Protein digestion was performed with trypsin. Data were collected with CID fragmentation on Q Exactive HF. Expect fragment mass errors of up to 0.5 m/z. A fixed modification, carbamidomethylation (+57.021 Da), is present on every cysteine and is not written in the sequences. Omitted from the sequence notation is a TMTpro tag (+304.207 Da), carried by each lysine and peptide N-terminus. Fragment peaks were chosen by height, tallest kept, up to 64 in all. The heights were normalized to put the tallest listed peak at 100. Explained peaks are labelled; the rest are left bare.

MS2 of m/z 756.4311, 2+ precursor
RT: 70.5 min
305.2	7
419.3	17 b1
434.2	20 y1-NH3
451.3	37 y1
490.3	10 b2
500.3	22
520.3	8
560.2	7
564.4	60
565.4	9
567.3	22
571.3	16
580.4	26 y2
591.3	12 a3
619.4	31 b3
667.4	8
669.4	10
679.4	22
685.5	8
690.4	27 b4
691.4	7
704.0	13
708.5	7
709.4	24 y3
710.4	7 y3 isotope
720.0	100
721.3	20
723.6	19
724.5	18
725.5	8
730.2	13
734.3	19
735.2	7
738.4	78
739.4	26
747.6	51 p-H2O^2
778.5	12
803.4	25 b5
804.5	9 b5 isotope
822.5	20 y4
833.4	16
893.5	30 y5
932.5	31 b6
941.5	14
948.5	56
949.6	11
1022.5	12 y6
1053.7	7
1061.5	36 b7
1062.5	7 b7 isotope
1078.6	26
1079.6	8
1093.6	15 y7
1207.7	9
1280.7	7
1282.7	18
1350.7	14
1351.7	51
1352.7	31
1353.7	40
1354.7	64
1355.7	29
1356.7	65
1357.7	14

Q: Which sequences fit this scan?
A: NAEALEEK (prob. 0.99)

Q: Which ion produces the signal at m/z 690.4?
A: That peak, m/z 690.4, is b4: the first 4 residues (NAEA), charge 1+.